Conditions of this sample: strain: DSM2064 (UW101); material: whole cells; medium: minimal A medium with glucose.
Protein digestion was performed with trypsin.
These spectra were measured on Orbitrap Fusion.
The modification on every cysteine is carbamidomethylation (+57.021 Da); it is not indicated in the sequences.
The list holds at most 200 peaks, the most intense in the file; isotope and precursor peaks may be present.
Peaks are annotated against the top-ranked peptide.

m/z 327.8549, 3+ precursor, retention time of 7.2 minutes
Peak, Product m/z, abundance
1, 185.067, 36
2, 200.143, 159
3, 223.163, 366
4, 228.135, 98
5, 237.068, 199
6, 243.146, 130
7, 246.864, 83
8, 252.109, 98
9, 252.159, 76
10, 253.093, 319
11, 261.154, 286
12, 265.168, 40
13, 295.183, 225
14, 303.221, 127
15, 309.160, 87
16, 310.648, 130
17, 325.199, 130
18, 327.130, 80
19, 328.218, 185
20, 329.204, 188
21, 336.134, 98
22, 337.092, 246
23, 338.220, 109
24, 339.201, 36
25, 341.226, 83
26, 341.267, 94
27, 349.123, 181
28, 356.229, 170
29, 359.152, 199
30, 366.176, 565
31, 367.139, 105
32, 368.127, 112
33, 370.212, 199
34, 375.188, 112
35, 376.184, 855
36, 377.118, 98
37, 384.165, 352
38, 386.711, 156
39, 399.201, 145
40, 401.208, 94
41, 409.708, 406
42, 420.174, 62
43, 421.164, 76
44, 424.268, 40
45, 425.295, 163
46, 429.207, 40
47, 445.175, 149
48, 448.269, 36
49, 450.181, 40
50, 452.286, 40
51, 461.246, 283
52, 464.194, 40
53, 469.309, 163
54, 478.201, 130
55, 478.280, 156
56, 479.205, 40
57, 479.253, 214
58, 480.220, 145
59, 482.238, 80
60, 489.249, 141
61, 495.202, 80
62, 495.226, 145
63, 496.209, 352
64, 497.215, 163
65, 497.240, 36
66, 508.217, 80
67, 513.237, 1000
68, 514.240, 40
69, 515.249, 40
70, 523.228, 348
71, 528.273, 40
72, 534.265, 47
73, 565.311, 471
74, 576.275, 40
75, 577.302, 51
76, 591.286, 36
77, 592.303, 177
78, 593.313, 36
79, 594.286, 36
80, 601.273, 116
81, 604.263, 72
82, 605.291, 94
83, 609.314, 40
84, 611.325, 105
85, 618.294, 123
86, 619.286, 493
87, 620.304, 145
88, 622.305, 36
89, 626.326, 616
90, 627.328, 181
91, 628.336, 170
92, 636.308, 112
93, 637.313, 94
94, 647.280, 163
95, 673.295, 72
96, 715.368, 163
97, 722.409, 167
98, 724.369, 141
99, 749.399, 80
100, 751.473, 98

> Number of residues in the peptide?
The peptide has 8 residues.

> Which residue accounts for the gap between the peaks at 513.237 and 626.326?
Peak-to-peak difference 113.089; matches leucine or isoleucine (L/I), residue mass 113.084.

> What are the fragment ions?
y4 513.237
y3 376.184
y5 626.326
IHD internal 366.176
b7-NH3++ 409.708
y4-NH3 496.209
y2 261.154
y3-NH3 359.152
y6++ 370.212
y5 isotope 627.328
b3 356.229
b4 469.309
y4-NH3 isotope 497.215
NIIH internal 478.280
IHDN internal 480.220
y4-H2O 495.226
b2 243.146
b3-H2O 338.220
HDN internal 367.139
b4-NH3 452.286
y4 isotope 514.240
b3-NH3 339.201

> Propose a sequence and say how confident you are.
KNIIHDNK
Confidence in the match: 90%

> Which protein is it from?
Small ribosomal subunit protein bS20 (rpsT, A0A437UAA3, Flavobacterium columnare), residues 61 to 68 (shared; other genes: 1).

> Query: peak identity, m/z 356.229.
m/z 356.229, ion b3, the first 3 residues (KNI), charge 1+.

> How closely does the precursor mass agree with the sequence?
Calculated m/z 327.8541 implies an error of +2.6 ppm.

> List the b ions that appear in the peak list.
b2, b3 and b4.